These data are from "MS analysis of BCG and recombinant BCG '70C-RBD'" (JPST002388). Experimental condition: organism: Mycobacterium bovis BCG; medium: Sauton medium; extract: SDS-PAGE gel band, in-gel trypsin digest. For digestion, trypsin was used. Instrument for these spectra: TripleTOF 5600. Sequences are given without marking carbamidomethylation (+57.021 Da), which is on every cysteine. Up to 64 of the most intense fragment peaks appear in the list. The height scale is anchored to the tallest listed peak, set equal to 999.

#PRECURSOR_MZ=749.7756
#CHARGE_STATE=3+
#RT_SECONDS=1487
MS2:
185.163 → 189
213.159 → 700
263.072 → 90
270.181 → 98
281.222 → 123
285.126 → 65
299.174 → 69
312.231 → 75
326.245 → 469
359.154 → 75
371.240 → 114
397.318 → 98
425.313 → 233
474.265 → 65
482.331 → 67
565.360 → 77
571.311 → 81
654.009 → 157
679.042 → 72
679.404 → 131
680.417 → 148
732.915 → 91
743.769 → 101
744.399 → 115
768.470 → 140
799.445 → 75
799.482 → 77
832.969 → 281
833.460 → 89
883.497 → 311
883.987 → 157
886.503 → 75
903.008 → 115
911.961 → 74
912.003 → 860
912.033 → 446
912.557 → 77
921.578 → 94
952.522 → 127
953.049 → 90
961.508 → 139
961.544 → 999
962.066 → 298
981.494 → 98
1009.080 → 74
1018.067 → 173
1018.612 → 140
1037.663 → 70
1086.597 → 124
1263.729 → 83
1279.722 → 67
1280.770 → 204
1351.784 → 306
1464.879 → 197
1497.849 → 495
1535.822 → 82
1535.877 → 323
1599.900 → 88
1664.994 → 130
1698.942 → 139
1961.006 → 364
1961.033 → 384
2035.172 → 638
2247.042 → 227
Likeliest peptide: VLIVGTEALANEVAAVGLRPVR
ID confidence: confident, 99%
Formula: C100H175N29O29 | Calculated monoisotopic mass: 2246.3111 Da | Intensity explained: 64% | Bond coverage: 11 of 21 | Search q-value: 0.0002 | Measured neutral mass: 2246.305 Da | Order taken from the database: V1-L2, N11-E12, V13-R19, P20-R22
Assigned peaks:
371.240: y3
1037.663: y10
1280.770: y12
1351.784: y13
1464.879: y14
732.915: y14²⁺
1535.877: y15
768.470: y15²⁺
1664.994: y16
832.969: y16²⁺
883.497: y17²⁺
912.003: y18²⁺
961.544: y19²⁺
2035.172: y20
1018.067: y20²⁺
213.159: b2
326.245: b3
425.313: b4
482.331: b5
680.417: y6-NH3
921.578: y9-NH3
1263.729: y12-NH3
903.008: y18-H2O²⁺
952.522: y19-H2O²⁺
953.049: y19-NH3²⁺
1009.080: y20-H2O²⁺
565.360: b6-H2O
185.163: a2
397.318: a4
743.769: precursor-H2O³⁺
270.181: int(IVG)
299.174: int(LAN)
359.154: int(GTEA)
833.460: y16²⁺ isotope
883.987: y17²⁺ isotope